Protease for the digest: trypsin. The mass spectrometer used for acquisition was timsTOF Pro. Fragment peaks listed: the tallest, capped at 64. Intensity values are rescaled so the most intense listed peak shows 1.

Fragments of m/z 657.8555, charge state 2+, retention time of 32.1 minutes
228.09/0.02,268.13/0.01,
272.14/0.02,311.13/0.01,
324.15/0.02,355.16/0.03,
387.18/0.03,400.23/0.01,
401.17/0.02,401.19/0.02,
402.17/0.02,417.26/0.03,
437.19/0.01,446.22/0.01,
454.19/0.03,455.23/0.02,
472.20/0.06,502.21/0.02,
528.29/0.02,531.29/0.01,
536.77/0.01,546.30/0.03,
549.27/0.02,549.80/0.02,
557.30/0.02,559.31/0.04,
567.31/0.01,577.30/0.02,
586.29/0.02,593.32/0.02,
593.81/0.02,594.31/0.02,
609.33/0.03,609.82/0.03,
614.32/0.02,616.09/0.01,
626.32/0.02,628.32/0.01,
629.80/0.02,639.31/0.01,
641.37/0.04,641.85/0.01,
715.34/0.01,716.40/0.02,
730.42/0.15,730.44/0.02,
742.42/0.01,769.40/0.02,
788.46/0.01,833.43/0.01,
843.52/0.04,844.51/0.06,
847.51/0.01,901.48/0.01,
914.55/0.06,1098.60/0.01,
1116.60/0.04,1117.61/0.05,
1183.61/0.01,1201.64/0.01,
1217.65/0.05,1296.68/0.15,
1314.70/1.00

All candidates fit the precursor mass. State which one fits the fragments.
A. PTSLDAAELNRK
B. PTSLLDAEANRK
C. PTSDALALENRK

Answer: C
Matched b and y ions per candidate: 5 for A, 4 for B and 11 for C.

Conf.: 99%
Ions assigned: 268.13 b3-H2O+, 400.23 y3-NH3+, 401.17 b4+, 417.26 y3+, 454.19 b5-H2O+, 472.20 b5+, 528.29 y4-H2O+, 546.30 y4+, 549.80 y10-H2O++, 609.33 y11++, 641.37 y5-H2O+, 730.42 y6+, 769.40 b8+, 843.52 y7+, 914.55 y8+, 1098.60 y10-H2O+, 1116.60 y10+, 1117.61 y10+ 13C, 1217.65 y11+, 1314.70 precursor+